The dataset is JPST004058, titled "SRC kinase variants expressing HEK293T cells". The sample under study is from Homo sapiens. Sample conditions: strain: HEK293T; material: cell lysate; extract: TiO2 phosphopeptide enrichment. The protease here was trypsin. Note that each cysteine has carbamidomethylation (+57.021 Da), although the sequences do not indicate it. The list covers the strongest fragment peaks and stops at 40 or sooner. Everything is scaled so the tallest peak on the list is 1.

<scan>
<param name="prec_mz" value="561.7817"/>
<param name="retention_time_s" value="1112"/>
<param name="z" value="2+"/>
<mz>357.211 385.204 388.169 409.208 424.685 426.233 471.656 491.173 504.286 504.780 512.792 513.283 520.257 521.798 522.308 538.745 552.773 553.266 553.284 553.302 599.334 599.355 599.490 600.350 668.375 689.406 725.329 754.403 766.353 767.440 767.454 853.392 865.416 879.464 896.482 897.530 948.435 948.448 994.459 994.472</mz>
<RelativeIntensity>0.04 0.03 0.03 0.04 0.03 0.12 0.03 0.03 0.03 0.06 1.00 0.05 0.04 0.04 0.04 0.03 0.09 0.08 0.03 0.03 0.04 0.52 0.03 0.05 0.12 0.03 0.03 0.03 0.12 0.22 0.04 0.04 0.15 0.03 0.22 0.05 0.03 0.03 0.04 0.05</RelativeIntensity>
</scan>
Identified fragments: 599.36: y5, 766.35: y6 +S[+79.9663], 865.42: y7 +V, 994.46: y8 +E, 357.21: b3 +KEV, 948.45: b8, 668.38: y6-H3PO4, 767.44: y7-H3PO4, 896.48: y8-H3PO4, 426.23: b4-H3PO4, 512.79: prec-H3PO4²⁺, 552.77: prec-H2O²⁺, 553.27: prec-NH3²⁺
Sequence: KEVS[+79.9663]PEVVR, 99%
Modifications: phosphorylation on S4
Molecular formula: C45H80N13O18P
Mass error: +0.6 ppm
Matched intensity: 73%
Bonds covered: 5 of 8
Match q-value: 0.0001
Protein: Zinc finger CCCH domain-containing protein 13 (ZC3H13, Q5T200)
Protein positions: 195-203
Protein's organism: Homo sapiens